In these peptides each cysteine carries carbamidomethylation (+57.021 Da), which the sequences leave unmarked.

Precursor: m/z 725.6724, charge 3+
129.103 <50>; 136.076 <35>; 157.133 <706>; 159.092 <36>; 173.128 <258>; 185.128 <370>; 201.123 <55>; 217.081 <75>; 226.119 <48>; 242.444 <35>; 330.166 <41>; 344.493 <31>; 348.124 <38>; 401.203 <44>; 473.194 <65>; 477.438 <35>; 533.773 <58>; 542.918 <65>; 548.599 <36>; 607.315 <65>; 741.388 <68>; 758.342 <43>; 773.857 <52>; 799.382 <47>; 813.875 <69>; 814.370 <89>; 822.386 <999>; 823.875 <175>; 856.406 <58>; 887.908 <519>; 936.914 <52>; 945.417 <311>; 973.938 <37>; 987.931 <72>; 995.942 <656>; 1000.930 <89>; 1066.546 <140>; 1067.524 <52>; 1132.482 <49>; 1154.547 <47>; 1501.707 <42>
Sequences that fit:
1. ALTDMPQMRMELERPGGNE | 0.90
Modifications: none | Calculated monoisotopic mass: 2173.9918 Da | Precursor error: +1.6 ppm | Cleavages seen: 7 of 18 | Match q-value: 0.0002 | Species: Homo sapiens | Residues whose order the peaks leave open: A1-L2, P6-L12, P15-E19
Peak annotations:
129.103 <50> <?>; 136.076 <35> <?>; 157.133 <706> <a2>; 159.092 <36> <?>; 173.128 <258> <?>; 185.128 <370> <b2>; 201.123 <55> <?>; 217.081 <75> <internal TD>; 226.119 <48> <internal PQ>; 242.444 <35> <?>; 330.166 <41> <internal LTD>; 344.493 <31> <?>; 348.124 <38> <internal TDM>; 401.203 <44> <b4>; 473.194 <65> <y5>; 477.438 <35> <?>; 533.773 <58> <?>; 542.918 <65> <?>; 548.599 <36> <?>; 607.315 <65> <?>; 741.388 <68> <?>; 758.342 <43> <y7>; 773.857 <52> <b13(2+)>; 799.382 <47> <?>; 813.875 <69> <y14-NH3(2+)>; 814.370 <89> <y14-NH3(2+)+i>; 822.386 <999> <y14(2+)>; 823.875 <175> <?>; 856.406 <58> <?>; 887.908 <519> <y15(2+)>; 936.914 <52> <?>; 945.417 <311> <y16(2+)>; 973.938 <37> <?>; 987.931 <72> <?>; 995.942 <656> <y17(2+)>; 1000.930 <89> <?>; 1066.546 <140> <?>; 1067.524 <52> <?>; 1132.482 <49> <?>; 1154.547 <47> <?>; 1501.707 <42> <?>

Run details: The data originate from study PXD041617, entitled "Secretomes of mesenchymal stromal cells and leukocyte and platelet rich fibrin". Sample origin: Homo sapiens. Sample conditions: material: L-PRF conditioned medium; extract: conditioned medium, 3 kDa ultrafiltration. Proteolytic enzyme: trypsin. Instrument: LTQ Orbitrap Elite (fragmentation by HCD).